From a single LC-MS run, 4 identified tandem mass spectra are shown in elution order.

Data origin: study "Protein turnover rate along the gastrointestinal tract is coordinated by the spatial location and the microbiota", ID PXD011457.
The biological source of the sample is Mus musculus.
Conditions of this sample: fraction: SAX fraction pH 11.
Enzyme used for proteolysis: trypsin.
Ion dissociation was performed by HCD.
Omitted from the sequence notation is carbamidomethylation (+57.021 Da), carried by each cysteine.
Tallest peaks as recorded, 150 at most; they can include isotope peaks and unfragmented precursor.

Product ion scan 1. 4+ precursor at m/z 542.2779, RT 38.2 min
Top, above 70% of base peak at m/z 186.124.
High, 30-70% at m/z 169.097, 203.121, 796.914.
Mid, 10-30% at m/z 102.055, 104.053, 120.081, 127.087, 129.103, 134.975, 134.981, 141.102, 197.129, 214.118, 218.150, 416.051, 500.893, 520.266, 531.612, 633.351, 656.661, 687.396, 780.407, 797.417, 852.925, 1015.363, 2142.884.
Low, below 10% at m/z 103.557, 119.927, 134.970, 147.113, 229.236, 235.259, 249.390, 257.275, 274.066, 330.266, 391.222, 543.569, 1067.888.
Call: NVMVEPHRHEGVFICRGK as its M+1 isotope
Conf.: 90%
Intensity explained: 47%; Protein's organism: Mus musculus
Explained peaks:
186.124 → a(2)
796.914 → y(13)^2
520.266 → y(4)
104.053 → M immonium
120.081 → F immonium
214.118 → b(2)
797.417 → y(13)^2 M+1
531.612 → y(13)^3
633.351 → y(5)
102.055 → E immonium
852.925 → y(14)-17^2
129.103 → y(1)-18
391.222 → internal PHR
147.113 → y(1)

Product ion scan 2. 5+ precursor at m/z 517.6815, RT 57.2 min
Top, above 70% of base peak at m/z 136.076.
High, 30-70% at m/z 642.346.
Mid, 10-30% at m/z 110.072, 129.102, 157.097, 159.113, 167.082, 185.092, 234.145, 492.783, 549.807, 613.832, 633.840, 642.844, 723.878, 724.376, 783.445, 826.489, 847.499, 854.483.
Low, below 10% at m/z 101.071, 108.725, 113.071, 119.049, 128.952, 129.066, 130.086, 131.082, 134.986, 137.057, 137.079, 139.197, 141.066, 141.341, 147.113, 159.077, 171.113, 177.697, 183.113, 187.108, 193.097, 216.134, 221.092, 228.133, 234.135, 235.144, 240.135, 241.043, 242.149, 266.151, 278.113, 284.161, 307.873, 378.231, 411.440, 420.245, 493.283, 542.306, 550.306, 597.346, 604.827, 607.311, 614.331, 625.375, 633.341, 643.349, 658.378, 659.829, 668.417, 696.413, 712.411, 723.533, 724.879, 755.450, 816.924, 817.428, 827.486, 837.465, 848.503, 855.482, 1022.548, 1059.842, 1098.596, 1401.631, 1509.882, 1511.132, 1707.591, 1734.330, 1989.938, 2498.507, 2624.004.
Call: GTVQRLGAAPSVYGGAGGHGTRISVSK as its M+1 isotope
Conf.: 99%
Intensity explained: 85%; Protein's organism: Mus musculus
Explained peaks:
136.076 → Y immonium
642.346 → y(14)^2
723.878 → y(15)^2
129.102 → y(1)-18
642.844 → y(14)^2 M+1
234.145 → y(2)
185.092 → internal PS
854.483 → b(9)
167.082 → internal PS-18
157.097 → internal PS-28
847.499 → y(8)
159.113 → internal SV-28
549.807 → y(11)^2
783.445 → b(8)
724.376 → y(15)^2 M+1
826.489 → a(9)
613.832 → y(13)^2
110.072 → H immonium
633.840 → y(14)-18^2 M+1
492.783 → y(9)^2
755.450 → a(8)
131.082 → a(2)
130.086 → y(1)-17
147.113 → y(1)
159.077 → b(2)
221.092 → internal YG
633.341 → y(14)-18^2
266.151 → internal PSV-18
724.879 → y(15)^2 M+2
193.097 → internal YG-28
816.924 → y(17)^2
284.161 → internal PSV
278.113 → internal YGG
493.283 → y(9)^2 M+1
614.331 → y(13)^2 M+1
240.135 → b(3)-18
827.486 → a(9) M+1
550.306 → y(11)^2 M+1
848.503 → y(8) M+1
420.245 → y(4)
141.066 → b(2)-18
101.071 → Q immonium
542.306 → b(5)
817.428 → y(17)^2 M+1
216.134 → y(2)-18
837.465 → b(9)-17
1098.596 → y(11)
137.079 → Y immonium M+1
855.482 → b(9) M+1
643.349 → y(14)^2 M+2
129.066 → internal GA
187.108 → internal SV
604.827 → y(13)-18^2
712.411 → b(7)
228.133 → internal VQ
171.113 → internal LG
242.149 → internal LGA

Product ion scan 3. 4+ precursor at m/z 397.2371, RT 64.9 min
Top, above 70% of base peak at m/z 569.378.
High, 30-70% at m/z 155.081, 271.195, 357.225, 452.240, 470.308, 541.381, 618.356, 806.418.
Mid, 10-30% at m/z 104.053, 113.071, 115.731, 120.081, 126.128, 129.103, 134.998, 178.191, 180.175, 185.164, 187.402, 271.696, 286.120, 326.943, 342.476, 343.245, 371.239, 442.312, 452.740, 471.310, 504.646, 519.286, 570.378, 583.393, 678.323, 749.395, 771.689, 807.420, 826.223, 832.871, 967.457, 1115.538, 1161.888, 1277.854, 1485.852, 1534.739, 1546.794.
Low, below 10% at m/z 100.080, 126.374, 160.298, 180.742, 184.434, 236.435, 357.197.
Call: VTRLVLPGMVERSK as its M+1 isotope
Conf.: 99%
Intensity explained: 53%; Protein's organism: Mus musculus
Explained peaks:
569.378 → b(5)
806.418 → y(7)
470.308 → b(4)
541.381 → a(5)
357.225 → b(3)
618.356 → y(5)
452.240 → y(8)^2
104.053 → M immonium
519.286 → y(4)
807.420 → y(7) M+1
442.312 → a(4)
129.103 → y(1)-18
471.310 → b(4) M+1
371.239 → internal TRL
1485.852 → y(13)
749.395 → y(6)
286.120 → internal PGM
570.378 → b(5) M+1
452.740 → y(8)^2 M+1

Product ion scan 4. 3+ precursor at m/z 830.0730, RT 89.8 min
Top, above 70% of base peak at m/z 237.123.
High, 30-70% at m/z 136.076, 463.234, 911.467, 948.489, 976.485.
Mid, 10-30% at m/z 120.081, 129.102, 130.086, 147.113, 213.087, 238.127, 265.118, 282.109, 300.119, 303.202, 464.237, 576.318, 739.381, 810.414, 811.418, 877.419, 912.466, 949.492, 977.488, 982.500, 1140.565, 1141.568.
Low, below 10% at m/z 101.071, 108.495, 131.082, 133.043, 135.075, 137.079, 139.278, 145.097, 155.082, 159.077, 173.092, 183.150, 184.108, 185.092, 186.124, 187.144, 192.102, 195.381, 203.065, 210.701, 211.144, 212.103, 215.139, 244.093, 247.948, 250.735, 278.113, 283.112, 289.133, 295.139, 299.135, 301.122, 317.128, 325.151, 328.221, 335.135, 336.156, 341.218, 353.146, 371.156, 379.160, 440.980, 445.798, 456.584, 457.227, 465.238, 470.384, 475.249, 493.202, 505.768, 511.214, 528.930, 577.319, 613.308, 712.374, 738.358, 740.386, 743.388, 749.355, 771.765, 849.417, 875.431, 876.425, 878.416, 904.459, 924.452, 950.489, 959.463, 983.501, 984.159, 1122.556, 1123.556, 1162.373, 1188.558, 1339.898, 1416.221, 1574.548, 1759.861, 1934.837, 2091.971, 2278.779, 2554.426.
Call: TYNVDRQVPDSAGTATAYLCGVK as its M+2 isotope
Conf.: 99%
Intensity explained: 79%; Protein's organism: Mus musculus
Explained peaks:
237.123 → a(2)
976.485 → b(8)
136.076 → Y immonium
463.234 → y(4)
948.489 → a(8)
911.467 → y(8)
213.087 → internal PD
977.488 → b(8) M+1
300.119 → internal PDS
877.419 → b(7)
949.492 → a(8) M+1
282.109 → internal PDS-18
739.381 → y(6)
912.466 → y(8) M+1
810.414 → y(7)
147.113 → y(1)
130.086 → y(1)-17
982.500 → y(9)
576.318 → y(5)
265.118 → b(2)
129.102 → y(1)-18
238.127 → a(2) M+1
811.418 → y(7) M+1
303.202 → y(3)
1140.565 → y(11)
1141.568 → y(11) M+1
464.237 → y(4) M+1
317.128 → internal CGV
983.501 → y(9) M+1
145.097 → internal TA-28
185.092 → internal PD-28
101.071 → Q immonium
749.355 → b(6)
849.417 → a(7)
740.386 → y(6) M+1
173.092 → internal TA
371.156 → internal PDSA
1188.558 → b(10)
577.319 → y(5) M+1
465.238 → y(4) M+2
878.416 → b(7) M+1
133.043 → C(cam) immonium
159.077 → internal SA
1123.556 → y(11)-18 M+1
336.156 → internal TAY
950.489 → a(8) M+2
137.079 → Y immonium M+1
155.082 → internal TA-18
1122.556 → y(11)-18
278.113 → internal YN
379.160 → b(3)
301.122 → internal PDS M+1
283.112 → internal PDS-18 M+1
959.463 → b(8)-17
203.065 → internal DS
131.082 → internal SA-28